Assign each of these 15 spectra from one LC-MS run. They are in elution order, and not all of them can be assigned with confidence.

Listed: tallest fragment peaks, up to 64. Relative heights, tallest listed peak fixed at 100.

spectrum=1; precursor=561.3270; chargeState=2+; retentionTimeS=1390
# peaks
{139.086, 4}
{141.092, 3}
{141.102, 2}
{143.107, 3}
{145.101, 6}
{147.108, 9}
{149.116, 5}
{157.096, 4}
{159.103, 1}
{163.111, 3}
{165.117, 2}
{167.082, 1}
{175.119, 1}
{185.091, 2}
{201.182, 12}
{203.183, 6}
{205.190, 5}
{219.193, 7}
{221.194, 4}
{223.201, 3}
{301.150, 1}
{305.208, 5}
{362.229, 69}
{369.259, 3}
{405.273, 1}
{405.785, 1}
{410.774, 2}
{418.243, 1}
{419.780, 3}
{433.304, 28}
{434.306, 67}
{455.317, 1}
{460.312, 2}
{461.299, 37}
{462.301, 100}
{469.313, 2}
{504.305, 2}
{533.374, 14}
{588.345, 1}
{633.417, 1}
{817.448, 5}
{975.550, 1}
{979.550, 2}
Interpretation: (+304.21)-TQAVVSGR
Confidence: 0.90
Bonds covered: 3 of 7
Ions assigned:
- 175.119: y1
- 418.243: y4
- 588.345: y6

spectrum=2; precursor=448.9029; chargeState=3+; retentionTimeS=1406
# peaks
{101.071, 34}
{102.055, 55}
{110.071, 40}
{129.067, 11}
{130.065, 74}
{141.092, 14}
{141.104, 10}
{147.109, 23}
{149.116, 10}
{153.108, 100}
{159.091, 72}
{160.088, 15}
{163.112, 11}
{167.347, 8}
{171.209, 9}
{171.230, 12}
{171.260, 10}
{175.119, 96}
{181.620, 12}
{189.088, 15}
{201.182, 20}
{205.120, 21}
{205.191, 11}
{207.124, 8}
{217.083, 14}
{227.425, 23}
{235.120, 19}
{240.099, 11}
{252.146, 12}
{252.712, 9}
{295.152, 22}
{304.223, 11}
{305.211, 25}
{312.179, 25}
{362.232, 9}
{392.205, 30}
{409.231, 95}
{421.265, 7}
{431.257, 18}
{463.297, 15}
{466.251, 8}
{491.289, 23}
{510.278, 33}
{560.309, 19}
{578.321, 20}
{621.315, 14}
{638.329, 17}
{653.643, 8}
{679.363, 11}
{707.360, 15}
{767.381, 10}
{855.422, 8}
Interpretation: (+304.21)-WSEQTPHR
Confidence: 0.99
Bonds covered: 7 of 7
Ions assigned:
- 175.119: y1
- 312.179: y2
- 409.231: y3
- 205.120: y3++
- 510.278: y4
- 638.329: y5
- 767.381: y6
- 491.289: b1
- 578.321: b2
- 707.360: b3
- 295.152: y2-NH3
- 392.205: y3-NH3
- 621.315: y5-NH3
- 560.309: b2-H2O
- 463.297: a1
- 679.363: a3
- 189.088: internal SE-CO
- 207.124: internal PH-CO
- 217.083: internal SE
- 235.120: internal PH
- 101.071: Q immonium
- 102.055: E immonium
- 110.071: H immonium
- 159.091: W immonium
- 305.211: intact tag

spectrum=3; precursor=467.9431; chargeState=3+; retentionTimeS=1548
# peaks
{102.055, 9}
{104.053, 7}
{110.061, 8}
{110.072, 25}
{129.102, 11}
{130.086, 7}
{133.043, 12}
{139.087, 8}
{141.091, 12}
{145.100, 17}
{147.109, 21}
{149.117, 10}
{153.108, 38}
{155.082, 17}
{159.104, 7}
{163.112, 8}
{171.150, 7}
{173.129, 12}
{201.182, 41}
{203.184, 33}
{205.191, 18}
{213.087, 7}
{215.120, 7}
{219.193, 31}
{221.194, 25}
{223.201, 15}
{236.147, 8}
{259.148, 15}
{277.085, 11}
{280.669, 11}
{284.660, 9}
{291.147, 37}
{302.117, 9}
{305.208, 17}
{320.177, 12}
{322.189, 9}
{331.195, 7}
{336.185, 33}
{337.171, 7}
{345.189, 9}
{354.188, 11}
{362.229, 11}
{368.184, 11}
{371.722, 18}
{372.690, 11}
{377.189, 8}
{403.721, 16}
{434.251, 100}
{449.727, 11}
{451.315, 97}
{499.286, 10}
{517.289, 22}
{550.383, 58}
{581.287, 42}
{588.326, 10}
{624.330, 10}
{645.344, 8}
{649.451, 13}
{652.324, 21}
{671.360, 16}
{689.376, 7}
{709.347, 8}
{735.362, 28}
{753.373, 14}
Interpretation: (+304.21)-EM(+15.99)ATVVK(+304.21)
Confidence: 0.99
Bonds covered: 6 of 6
Ions assigned:
- 451.315: y1
- 550.383: y2
- 649.451: y3
- 434.251: b1
- 581.287: b2
- 652.324: b3
- 753.373: b4
- 517.289: b2-CH4SO
- 588.326: b3-CH4SO
- 689.376: b4-CH4SO
- 735.362: b4-H2O
- 624.330: a3
- 102.055: E immonium
- 104.053: M immonium
- 305.208: intact tag

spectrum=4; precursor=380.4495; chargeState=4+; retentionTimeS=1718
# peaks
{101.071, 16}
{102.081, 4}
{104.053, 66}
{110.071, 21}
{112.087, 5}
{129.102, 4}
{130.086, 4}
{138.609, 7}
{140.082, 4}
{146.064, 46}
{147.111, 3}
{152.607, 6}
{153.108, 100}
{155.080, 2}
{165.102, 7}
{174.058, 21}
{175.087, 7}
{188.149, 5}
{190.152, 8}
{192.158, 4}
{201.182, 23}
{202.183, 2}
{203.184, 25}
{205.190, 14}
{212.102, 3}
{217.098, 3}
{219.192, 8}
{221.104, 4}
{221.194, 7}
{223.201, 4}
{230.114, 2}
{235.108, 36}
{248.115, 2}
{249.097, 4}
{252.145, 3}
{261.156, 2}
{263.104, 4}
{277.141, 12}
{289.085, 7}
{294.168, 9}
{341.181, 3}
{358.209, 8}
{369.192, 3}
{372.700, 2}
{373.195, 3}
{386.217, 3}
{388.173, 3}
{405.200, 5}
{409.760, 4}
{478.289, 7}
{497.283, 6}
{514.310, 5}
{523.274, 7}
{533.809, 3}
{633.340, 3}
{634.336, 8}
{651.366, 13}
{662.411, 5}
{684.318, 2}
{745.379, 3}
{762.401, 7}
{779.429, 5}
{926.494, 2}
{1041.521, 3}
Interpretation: (+42.01)-MDFQHRPGGK(+304.21)
Confidence: 0.99
Bonds covered: 5 of 9
Ions assigned:
- 662.411: y4
- 409.760: y5++
- 478.289: y6++
- 174.058: b1
- 289.085: b2
- 533.809: y7-NH3++
- 146.064: a1
- 212.102: internal PGG
- 101.071: Q immonium
- 104.053: M immonium
- 110.071: H immonium
- 112.087: R-NH3 immonium

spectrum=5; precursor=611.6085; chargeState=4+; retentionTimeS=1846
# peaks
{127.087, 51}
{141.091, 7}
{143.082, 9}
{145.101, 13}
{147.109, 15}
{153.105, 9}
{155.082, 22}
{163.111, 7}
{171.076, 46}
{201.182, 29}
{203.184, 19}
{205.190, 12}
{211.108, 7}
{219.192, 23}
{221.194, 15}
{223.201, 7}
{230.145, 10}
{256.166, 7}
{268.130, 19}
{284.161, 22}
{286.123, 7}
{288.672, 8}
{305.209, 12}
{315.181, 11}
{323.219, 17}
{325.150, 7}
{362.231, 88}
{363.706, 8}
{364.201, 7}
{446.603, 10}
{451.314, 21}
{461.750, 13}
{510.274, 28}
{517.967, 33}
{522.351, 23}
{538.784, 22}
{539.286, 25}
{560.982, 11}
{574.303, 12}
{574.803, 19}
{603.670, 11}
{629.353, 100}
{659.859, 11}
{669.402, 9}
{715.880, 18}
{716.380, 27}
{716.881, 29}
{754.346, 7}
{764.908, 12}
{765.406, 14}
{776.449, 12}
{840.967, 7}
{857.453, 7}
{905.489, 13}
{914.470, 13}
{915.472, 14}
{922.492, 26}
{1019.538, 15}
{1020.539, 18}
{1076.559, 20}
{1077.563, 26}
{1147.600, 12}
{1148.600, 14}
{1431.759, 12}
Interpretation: (+304.21)-RDESLK(+304.21)VDEQLAK(+304.21)
Confidence: 0.90
Bonds covered: 8 of 12
Ions assigned:
- 451.314: y1
- 522.351: y2
- 288.672: b2++
- 905.489: b5
- 669.402: b6++
- 446.603: b6+++
- 776.449: b8++
- 517.967: b8+++
- 840.967: b9++
- 560.982: b9+++
- 603.670: b10+++
- 305.209: intact tag

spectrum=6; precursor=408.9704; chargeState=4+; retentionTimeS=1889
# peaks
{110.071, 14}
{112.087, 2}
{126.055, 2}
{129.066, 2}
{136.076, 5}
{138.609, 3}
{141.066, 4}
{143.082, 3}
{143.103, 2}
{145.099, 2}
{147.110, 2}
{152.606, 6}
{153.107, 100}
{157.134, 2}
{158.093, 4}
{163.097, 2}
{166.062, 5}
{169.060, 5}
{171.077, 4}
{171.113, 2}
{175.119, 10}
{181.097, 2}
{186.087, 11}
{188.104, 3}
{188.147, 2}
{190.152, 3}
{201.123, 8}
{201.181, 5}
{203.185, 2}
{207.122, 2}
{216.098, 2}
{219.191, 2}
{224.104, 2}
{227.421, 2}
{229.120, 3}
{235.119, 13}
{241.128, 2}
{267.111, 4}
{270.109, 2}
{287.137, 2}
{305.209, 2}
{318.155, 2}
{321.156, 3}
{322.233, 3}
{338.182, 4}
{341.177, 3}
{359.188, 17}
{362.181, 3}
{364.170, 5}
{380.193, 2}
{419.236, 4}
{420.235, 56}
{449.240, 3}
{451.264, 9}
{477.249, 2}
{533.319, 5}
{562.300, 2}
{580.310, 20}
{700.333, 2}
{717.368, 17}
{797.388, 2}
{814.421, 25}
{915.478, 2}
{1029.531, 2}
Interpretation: (+304.21)-DIANTPHELYR
Confidence: 0.99
Bonds covered: 9 of 10
Ions assigned:
- 175.119: y1
- 338.182: y2
- 451.264: y3
- 580.310: y4
- 717.368: y5
- 359.188: y5++
- 814.421: y6
- 915.478: y7
- 420.235: b1
- 533.319: b2
- 158.093: y1-NH3
- 321.156: y2-NH3
- 562.300: y4-H2O
- 700.333: y5-NH3
- 797.388: y6-NH3
- 186.087: internal AN
- 188.104: internal NT-CO
- 216.098: internal NT
- 235.119: internal PH
- 267.111: internal HE
- 287.137: internal ANT
- 362.181: internal HEL-H2O
- 380.193: internal HEL
- 477.249: internal PHEL
- 110.071: H immonium
- 112.087: R-NH3 immonium
- 136.076: Y immonium

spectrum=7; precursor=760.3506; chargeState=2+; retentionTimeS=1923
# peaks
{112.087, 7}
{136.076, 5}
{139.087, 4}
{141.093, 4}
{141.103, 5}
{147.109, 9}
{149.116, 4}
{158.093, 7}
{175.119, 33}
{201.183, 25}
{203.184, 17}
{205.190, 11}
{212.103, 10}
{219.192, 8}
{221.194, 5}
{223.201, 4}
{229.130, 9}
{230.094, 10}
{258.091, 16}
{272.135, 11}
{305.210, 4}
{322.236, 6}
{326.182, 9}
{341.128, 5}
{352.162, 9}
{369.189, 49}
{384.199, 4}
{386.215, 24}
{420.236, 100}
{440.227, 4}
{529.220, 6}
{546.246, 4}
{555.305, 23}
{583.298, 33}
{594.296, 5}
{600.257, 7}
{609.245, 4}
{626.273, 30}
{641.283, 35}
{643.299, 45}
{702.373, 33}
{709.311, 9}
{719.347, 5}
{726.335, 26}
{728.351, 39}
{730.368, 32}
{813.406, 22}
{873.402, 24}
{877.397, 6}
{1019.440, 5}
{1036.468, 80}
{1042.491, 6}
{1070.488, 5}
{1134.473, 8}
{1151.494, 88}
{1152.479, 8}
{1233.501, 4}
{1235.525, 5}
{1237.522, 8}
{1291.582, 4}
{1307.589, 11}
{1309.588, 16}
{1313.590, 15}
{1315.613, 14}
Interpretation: (+304.21)-DYFM(+15.99)PC(+57.02)PNR
Confidence: 0.99
Bonds covered: 7 of 8
Ions assigned:
- 175.119: y1
- 386.215: y3
- 546.246: y4
- 643.299: y5
- 420.236: b1
- 583.298: b2
- 730.368: b3
- 877.397: b4
- 1134.473: b6
- 158.093: y1-NH3
- 272.135: y2-NH3
- 369.189: y3-NH3
- 529.220: y4-NH3
- 626.273: y5-NH3
- 726.335: y6-CH4SO
- 873.402: y7-CH4SO
- 1036.468: y8-CH4SO
- 813.406: b4-CH4SO
- 1070.488: b6-CH4SO
- 555.305: a2
- 702.373: a3
- 728.351: prec-CH4SO++
- 212.103: internal PN
- 230.094: internal PC(+57.02)-CO
- 258.091: internal PC(+57.02)
- 112.087: R-NH3 immonium
- 136.076: Y immonium
- 305.210: intact tag

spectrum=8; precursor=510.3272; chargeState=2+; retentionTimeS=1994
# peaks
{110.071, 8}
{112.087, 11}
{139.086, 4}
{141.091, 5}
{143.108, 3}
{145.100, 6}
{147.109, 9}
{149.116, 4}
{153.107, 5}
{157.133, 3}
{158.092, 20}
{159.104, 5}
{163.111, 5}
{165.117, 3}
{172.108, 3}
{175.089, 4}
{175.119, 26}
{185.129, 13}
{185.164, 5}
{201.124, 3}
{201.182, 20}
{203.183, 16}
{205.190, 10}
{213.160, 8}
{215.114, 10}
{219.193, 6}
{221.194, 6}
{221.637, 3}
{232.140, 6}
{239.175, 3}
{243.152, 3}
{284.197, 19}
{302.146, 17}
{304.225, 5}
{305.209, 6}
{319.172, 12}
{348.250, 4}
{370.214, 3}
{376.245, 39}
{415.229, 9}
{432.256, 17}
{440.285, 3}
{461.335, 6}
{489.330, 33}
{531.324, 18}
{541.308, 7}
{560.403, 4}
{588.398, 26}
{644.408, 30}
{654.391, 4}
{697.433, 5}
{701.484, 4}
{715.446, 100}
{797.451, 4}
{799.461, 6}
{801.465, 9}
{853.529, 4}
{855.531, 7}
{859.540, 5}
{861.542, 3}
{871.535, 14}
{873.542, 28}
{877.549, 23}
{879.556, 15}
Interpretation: (+304.21)-ALVISGR
Confidence: 0.99
Bonds covered: 6 of 6
Ions assigned:
- 175.119: y1
- 232.140: y2
- 319.172: y3
- 432.256: y4
- 531.324: y5
- 644.408: y6
- 376.245: b1
- 489.330: b2
- 588.398: b3
- 701.484: b4
- 158.092: y1-NH3
- 215.114: y2-NH3
- 302.146: y3-NH3
- 415.229: y4-NH3
- 348.250: a1
- 461.335: a2
- 560.403: a3
- 112.087: R-NH3 immonium

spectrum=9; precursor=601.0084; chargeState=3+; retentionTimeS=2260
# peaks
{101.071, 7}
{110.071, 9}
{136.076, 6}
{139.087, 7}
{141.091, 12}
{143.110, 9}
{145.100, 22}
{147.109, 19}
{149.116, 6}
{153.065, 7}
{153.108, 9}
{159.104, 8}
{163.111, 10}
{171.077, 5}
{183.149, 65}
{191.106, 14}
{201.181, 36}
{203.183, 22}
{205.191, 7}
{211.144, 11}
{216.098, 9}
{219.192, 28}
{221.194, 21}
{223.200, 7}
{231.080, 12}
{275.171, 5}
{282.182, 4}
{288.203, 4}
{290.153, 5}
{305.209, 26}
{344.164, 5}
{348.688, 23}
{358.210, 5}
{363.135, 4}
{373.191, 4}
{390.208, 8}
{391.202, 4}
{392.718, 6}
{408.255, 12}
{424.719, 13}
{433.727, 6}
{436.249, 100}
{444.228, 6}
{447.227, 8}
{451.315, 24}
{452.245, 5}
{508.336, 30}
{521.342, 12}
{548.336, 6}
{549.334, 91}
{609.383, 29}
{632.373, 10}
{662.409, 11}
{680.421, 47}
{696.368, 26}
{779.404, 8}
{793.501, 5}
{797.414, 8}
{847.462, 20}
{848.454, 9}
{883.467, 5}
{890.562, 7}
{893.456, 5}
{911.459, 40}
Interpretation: (+304.21)-MIM(+15.99)TNPIATGK(+304.21)
Confidence: 0.99
Bonds covered: 10 of 10
Ions assigned:
- 451.315: y1
- 508.336: y2
- 609.383: y3
- 680.421: y4
- 793.501: y5
- 890.562: y6
- 436.249: b1
- 549.334: b2
- 696.368: b3
- 797.414: b4
- 911.459: b5
- 662.409: y4-H2O
- 632.373: b3-CH4SO
- 779.404: b4-H2O
- 847.462: b5-CH4SO
- 408.255: a1
- 521.342: a2
- 883.467: a5
- 183.149: internal PI-CO
- 211.144: internal PI
- 216.098: internal TN
- 282.182: internal PIA
- 305.209: intact tag

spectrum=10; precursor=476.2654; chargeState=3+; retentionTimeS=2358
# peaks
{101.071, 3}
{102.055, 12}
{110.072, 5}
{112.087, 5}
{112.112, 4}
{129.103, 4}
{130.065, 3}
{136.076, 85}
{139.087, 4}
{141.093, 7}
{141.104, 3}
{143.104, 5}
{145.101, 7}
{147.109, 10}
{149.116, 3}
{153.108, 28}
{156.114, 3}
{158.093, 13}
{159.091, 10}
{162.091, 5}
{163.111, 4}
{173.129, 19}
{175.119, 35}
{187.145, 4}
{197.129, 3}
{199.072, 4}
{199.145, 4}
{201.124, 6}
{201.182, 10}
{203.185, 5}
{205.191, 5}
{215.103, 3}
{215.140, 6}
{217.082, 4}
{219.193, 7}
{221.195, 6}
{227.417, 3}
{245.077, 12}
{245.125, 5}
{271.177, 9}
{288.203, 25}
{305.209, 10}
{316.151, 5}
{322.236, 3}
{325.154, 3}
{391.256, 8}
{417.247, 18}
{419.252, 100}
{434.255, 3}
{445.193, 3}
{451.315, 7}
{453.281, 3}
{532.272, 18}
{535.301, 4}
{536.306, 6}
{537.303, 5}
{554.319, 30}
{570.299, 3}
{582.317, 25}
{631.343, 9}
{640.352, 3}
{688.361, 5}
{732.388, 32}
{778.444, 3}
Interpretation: (+304.21)-NYITVDELR
Confidence: 0.99
Bonds covered: 8 of 8
Ions assigned:
- 175.119: y1
- 288.203: y2
- 417.247: y3
- 532.272: y4
- 631.343: y5
- 732.388: y6
- 419.252: b1
- 582.317: b2
- 158.093: y1-NH3
- 271.177: y2-NH3
- 778.444: b4-H2O
- 391.256: a1
- 554.319: a2
- 173.129: internal TV-CO
- 187.145: internal IT-CO
- 197.129: internal IT-H2O
- 201.124: internal TV
- 215.103: internal VD
- 215.140: internal IT
- 217.082: internal DE-CO
- 245.077: internal DE
- 316.151: internal TVD
- 445.193: internal TVDE
- 102.055: E immonium
- 112.087: R-NH3 immonium
- 136.076: Y immonium

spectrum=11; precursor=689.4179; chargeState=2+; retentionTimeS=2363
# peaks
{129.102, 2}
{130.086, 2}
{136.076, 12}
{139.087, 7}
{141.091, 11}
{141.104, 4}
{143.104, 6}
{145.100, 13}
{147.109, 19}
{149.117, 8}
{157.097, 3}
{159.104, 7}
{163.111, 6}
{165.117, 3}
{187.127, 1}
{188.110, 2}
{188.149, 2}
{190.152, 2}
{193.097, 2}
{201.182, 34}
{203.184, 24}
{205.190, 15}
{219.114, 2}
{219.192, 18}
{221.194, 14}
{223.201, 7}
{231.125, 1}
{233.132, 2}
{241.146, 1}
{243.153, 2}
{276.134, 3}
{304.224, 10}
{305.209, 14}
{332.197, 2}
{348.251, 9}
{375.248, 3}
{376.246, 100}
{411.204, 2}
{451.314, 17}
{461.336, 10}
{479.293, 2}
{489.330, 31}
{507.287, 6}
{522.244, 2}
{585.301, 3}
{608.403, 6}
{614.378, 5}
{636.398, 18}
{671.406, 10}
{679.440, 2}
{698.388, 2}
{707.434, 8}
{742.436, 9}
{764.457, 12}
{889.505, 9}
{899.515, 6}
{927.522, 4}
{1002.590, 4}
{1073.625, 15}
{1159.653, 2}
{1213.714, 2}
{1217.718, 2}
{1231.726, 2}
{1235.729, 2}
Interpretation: (+304.21)-AIFAGYK(+304.21)
Confidence: 0.99
Bonds covered: 6 of 6
Ions assigned:
- 451.314: y1
- 614.378: y2
- 671.406: y3
- 742.436: y4
- 889.505: y5
- 1002.590: y6
- 376.246: b1
- 489.330: b2
- 636.398: b3
- 707.434: b4
- 764.457: b5
- 927.522: b6
- 348.251: a1
- 461.336: a2
- 608.403: a3
- 679.440: a4
- 276.134: internal FAG
- 332.197: internal IFA
- 136.076: Y immonium
- 305.209: intact tag

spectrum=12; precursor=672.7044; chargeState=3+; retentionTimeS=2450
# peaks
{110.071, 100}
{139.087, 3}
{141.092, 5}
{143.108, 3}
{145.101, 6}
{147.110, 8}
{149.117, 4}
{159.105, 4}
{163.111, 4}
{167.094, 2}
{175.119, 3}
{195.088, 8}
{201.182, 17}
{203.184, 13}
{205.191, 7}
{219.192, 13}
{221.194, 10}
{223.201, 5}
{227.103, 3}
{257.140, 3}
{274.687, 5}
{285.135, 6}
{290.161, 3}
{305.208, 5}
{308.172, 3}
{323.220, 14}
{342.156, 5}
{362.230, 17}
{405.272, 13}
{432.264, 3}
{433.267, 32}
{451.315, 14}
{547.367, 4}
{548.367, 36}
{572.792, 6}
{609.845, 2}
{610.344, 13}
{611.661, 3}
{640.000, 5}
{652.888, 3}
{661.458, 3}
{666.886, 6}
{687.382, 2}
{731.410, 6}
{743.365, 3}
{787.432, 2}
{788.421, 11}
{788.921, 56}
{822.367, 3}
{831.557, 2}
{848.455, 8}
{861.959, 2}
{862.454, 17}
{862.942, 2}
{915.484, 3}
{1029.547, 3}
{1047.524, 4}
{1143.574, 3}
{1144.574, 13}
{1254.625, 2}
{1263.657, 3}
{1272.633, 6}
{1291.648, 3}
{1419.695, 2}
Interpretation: (+304.21)-RAETLPEVEAELAQR
Confidence: 0.60
Other candidates: none of these, probability 0.40
Ions assigned:
- 175.119: y1
- 687.382: y6
- 915.484: y8
- 848.455: b13-H2O++

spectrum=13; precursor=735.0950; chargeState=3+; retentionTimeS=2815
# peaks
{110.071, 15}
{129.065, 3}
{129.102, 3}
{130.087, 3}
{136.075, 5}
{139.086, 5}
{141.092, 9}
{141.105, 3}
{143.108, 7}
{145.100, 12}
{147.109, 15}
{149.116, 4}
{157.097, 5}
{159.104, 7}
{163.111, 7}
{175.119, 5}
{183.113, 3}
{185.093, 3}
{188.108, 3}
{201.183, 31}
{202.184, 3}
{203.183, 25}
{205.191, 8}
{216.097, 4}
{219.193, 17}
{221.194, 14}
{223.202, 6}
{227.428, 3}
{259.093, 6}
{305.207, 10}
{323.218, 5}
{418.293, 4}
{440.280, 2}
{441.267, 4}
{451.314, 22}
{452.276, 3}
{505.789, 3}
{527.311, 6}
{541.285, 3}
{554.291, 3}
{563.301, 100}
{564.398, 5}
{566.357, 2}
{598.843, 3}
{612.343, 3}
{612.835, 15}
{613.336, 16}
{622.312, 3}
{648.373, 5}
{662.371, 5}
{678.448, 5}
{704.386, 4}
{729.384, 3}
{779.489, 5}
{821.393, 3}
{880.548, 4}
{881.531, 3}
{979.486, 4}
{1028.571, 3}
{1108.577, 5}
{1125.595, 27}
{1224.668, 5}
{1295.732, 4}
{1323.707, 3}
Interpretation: (+304.21)-FRGPFTDVVTTNLK(+304.21)
Confidence: 0.99
Bonds covered: 9 of 13
Ions assigned:
- 451.314: y1
- 564.398: y2
- 678.448: y3
- 779.489: y4
- 880.548: y5
- 452.276: b1
- 505.789: b6++
- 1125.595: b7
- 563.301: b7++
- 1224.668: b8
- 612.835: b8++
- 662.371: b9++
- 648.373: b3-NH3
- 1108.577: b7-NH3
- 554.291: b7-H2O++
- 704.386: b10-NH3++
- 216.097: internal TN
- 613.336: b8++ 13C

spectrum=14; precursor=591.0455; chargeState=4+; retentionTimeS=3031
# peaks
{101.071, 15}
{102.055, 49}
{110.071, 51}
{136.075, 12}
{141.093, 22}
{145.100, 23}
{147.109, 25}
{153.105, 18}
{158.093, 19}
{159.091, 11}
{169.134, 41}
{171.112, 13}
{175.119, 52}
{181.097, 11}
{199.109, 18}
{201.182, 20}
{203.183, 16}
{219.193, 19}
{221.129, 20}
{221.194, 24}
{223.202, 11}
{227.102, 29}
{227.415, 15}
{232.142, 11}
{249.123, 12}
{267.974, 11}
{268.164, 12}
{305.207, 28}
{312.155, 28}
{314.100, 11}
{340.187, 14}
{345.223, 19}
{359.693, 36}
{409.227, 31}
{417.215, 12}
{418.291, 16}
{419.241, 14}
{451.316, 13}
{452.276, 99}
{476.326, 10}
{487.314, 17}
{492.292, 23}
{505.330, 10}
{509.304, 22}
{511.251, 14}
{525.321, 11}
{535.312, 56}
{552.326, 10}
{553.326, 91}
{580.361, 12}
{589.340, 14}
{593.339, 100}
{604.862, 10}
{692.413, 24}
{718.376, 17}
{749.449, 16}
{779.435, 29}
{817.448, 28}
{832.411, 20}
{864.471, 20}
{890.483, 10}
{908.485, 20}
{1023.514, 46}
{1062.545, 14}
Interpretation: (+304.21)-FHEVPELEPM(+15.99)GPVC(+57.02)PFR
Confidence: 0.90
Bonds covered: 7 of 16
Ions assigned:
- 175.119: y1
- 419.241: y3
- 832.411: y7
- 452.276: b1
- 589.340: b2
- 718.376: b3
- 359.693: b3++
- 817.448: b4
- 409.227: b4++
- 158.093: y1-NH3
- 340.187: internal PEL
- 102.055: E immonium
- 110.071: H immonium

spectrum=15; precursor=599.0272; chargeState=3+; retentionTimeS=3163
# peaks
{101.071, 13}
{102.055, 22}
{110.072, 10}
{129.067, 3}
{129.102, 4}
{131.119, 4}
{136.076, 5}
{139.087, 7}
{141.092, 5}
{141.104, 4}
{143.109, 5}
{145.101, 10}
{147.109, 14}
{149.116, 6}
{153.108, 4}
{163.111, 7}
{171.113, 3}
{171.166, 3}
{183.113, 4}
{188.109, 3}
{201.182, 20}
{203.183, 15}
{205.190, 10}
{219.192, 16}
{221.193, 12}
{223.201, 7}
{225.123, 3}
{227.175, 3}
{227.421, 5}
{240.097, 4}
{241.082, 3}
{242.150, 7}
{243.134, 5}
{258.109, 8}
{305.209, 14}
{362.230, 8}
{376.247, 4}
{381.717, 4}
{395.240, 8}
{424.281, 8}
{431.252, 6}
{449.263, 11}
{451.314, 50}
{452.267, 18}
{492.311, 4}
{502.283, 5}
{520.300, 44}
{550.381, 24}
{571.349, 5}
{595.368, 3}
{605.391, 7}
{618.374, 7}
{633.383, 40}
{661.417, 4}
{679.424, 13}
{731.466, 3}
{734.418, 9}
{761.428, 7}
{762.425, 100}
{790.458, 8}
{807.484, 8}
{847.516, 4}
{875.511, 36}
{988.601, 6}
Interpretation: (+304.21)-GSALELLQEVK(+304.21)
Confidence: 0.99
Bonds covered: 10 of 10
Ions assigned:
- 451.314: y1
- 550.381: y2
- 679.424: y3
- 807.484: y4
- 362.230: b1
- 449.263: b2
- 520.300: b3
- 633.383: b4
- 762.425: b5
- 875.511: b6
- 988.601: b7
- 661.417: y3-H2O
- 790.458: y4-NH3
- 395.240: y4-H2O++
- 452.267: y5-NH3++
- 431.252: b2-H2O
- 502.283: b3-H2O
- 492.311: a3
- 605.391: a4
- 847.516: a6
- 225.123: internal LE-H2O
- 227.175: internal LL
- 242.150: internal LQ
- 243.134: internal LE
- 101.071: Q immonium
- 102.055: E immonium
- 305.209: intact tag

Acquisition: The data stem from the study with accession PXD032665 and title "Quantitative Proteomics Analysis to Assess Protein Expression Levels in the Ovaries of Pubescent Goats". Taxonomy: Capra hircus. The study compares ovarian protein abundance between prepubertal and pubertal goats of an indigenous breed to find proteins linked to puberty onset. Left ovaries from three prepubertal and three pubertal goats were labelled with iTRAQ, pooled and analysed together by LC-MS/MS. Experimental condition: strain: Anhui white goat; material: ovary; itraq mix: prepubertal and pubertal ovaries. The peptides result from digestion with trypsin. These spectra were measured on Q Exactive HF.